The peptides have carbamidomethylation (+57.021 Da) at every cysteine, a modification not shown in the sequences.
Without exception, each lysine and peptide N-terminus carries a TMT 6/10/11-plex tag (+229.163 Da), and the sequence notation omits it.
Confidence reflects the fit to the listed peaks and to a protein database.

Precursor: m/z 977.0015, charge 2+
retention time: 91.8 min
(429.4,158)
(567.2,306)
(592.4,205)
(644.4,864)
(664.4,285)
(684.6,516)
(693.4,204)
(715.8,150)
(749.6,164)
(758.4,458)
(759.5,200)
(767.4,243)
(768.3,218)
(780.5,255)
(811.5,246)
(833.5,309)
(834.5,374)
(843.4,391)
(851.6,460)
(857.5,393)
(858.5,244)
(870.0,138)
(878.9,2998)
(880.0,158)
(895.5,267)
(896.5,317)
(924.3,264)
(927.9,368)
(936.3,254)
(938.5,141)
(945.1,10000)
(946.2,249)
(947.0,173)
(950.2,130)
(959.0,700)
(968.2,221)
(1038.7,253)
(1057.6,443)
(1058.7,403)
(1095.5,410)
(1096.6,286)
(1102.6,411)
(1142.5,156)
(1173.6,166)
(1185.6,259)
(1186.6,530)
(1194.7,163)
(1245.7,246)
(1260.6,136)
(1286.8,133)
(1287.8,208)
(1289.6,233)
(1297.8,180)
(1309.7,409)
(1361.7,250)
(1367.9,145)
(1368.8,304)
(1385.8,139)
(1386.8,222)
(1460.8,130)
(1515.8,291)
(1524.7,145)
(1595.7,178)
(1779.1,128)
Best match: QAYTSAPM(+15.99)VDNELLR (0.90)
PTMs: oxidation on M8
Molecular formula: C81[13C]4H138N21[15N]O28S
Calculated mass: 1951.9876 Da
Intensity explained: 16%
Bonds covered: 7 of 14
Protein match: Zinc finger CCCH domain-containing protein 13 (ZC3H13, Q5T200)
Residues: 1617-1631
Order not shown by the fragments: Q1-Y3, P7-M8, N11-R15
Peak labels: b3 592.4 | y5 644.4 | b4 693.4 | b5 780.5 | b6-H2O 833.5 | b6-NH3 834.5 | b6 851.6 | p-H2O^2 968.2 | b8 1095.5 | b8 13C 1096.6 | y9 1102.6 | b9 1194.7 | b10 1309.7 | y12 1361.7

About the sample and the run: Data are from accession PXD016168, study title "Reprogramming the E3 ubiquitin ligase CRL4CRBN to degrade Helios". Origin (species): Homo sapiens. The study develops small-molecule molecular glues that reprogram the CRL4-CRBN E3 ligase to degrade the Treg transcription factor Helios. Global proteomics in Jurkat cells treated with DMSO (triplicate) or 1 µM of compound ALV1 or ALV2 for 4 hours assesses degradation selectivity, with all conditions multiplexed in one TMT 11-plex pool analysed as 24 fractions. The sample: run type: fraction series; strain: Jurkat; material: cells; health: T-cell acute lymphoblastic leukemia cell line; time: 4 hours; tmt channels: vehicle (DMSO) x3, ALV1 1 µM, ALV2 1 µM; fraction: 14. Peptides were produced with trypsin as the protease. The instrument in this experiment was Orbitrap Fusion Lumos; ions were fragmented by CID. Fragment masses are of low resolution, good to about 0.5 m/z.